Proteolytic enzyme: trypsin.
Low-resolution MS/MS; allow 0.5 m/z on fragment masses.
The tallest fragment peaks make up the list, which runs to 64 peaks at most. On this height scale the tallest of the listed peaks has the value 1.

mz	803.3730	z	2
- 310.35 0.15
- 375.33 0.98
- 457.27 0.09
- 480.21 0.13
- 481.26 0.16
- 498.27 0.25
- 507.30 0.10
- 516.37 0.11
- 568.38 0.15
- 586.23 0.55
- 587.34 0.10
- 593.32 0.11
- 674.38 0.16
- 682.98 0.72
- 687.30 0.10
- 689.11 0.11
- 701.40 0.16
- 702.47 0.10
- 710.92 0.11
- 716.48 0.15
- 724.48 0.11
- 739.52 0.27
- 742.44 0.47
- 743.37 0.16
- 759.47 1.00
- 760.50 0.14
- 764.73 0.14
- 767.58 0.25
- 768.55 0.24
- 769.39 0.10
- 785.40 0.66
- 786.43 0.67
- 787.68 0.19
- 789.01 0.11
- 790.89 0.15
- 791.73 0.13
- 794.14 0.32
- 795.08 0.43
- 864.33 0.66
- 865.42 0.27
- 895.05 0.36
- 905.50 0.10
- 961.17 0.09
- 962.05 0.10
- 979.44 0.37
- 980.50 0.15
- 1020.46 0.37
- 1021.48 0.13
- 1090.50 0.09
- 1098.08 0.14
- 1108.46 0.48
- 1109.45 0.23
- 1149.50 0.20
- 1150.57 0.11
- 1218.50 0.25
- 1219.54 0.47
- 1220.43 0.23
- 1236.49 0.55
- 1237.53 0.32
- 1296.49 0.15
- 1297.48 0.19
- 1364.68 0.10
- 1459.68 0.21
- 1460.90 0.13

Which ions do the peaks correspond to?
y3 (457.27), b5-H2O (480.21), b5-NH3 (481.26), b5 (498.27), y4 (586.23), y4 isotope (587.34), y10^2+ (682.98), y5 (701.40), y11^2+ (739.52), b7 (742.44), b7 isotope (743.37), parent-H2O^2+ (794.14), y6 (864.33), y6 isotope (865.42), b8 (905.50), y7 (979.44), y7 isotope (980.50), b9 (1020.46), b9 isotope (1021.48), y8 (1108.46), y8 isotope (1109.45), b10 (1149.50), b10 isotope (1150.57), y9-H2O (1218.50), y9 (1236.49), y9 isotope (1237.53), b11 (1296.49), y10 (1364.68), b12 or y11-H2O (1459.68)

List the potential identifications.
AGLKQEDYDEFYK (prob. 0.99)

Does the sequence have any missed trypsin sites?
Yes: after K4 (1 in all).

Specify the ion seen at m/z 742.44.
What appears at m/z 742.44 is b7, namely the first 7 residues (AGLKQED), charge 1+.

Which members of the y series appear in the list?
y3, y4, y5, y6, y7, y8, y9, y10 and y11.